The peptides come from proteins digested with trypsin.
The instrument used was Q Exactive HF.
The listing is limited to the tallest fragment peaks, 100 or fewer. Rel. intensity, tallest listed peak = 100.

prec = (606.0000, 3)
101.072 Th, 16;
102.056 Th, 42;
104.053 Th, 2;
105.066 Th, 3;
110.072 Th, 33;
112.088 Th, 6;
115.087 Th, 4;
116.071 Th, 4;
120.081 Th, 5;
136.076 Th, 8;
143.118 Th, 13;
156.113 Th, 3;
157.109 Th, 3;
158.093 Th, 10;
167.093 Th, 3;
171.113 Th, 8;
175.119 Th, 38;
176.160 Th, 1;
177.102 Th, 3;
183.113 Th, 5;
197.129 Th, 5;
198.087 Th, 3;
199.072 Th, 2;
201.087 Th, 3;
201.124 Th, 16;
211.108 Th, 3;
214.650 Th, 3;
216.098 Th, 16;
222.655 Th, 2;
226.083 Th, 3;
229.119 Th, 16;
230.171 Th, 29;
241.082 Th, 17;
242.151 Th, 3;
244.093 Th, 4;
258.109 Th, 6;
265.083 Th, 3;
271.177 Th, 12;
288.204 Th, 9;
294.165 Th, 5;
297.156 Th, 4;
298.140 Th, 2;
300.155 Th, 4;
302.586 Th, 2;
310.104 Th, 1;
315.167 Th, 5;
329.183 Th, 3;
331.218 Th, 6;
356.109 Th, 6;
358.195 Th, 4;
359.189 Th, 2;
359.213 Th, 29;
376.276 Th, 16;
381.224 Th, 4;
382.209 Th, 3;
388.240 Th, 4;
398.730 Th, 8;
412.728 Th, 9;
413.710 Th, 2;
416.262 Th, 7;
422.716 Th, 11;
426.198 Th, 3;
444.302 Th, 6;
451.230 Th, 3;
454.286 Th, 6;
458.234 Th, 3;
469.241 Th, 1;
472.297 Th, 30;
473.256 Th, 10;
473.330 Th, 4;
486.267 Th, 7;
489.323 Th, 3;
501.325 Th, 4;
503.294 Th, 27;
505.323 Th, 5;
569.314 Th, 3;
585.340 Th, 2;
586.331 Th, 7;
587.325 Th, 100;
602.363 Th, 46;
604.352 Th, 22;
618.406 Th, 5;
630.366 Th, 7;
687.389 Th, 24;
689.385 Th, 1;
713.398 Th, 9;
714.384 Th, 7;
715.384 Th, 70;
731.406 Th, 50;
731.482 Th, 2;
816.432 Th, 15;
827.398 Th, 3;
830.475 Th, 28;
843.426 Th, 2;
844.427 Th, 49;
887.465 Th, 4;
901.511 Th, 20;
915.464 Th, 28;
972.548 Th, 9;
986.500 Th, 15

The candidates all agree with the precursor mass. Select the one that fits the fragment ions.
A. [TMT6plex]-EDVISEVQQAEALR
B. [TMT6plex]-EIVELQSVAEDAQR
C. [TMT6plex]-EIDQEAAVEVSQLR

The answer is C, [TMT6plex]-EIDQEAAVEVSQLR.

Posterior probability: 90%
Peak annotations: 101.072: imm Q | 102.056: imm E | 112.088: imm R-NH3 | 143.118: internal-AV-CO | 157.109: y1-H2O | 158.093: y1-NH3 | 171.113: internal-AV | 175.119: y1 | 198.087: internal-SQ-H2O | 201.087: internal-EA | 201.124: internal-ID-CO | 216.098: internal-SQ | 229.119: internal-ID | 230.171: cleaved tag | 242.151: internal-QL | 244.093: internal-DQ | 258.109: internal-QE | 271.177: y2-NH3 | 288.204: y2 | 297.156: internal-VSQ-H2O | 300.155: internal-AVE | 315.167: internal-VSQ | 329.183: internal-SQL | 331.218: a1 | 359.213: b1 | 416.262: y3 | 444.302: a2 | 454.286: b2-H2O | 472.297: b2 | 486.267: y4-NH3 | 503.294: y4 | 569.314: b3-H2O | 585.340: y5-NH3 | 587.325: b3 | 602.363: y5 | 713.398: y6-H2O | 714.384: y6-NH3 | 715.384: b4 | 731.406: y6 | 816.432: a5 | 827.398: b5-NH3 | 830.475: y7 | 844.427: b5 | 887.465: a6 | 901.511: y8 | 915.464: b6 | 972.548: y9 | 986.500: b7
Likely co-fragmented peptide: [TMT6plex]-ASLEGHMEILEK[TMT6plex]/3 at m/z 605.68, with 376.276: y1 | 388.240: b2 | 501.325: b3 | 505.323: y2 | 618.406: y3 | 630.366: b4 | 687.389: b5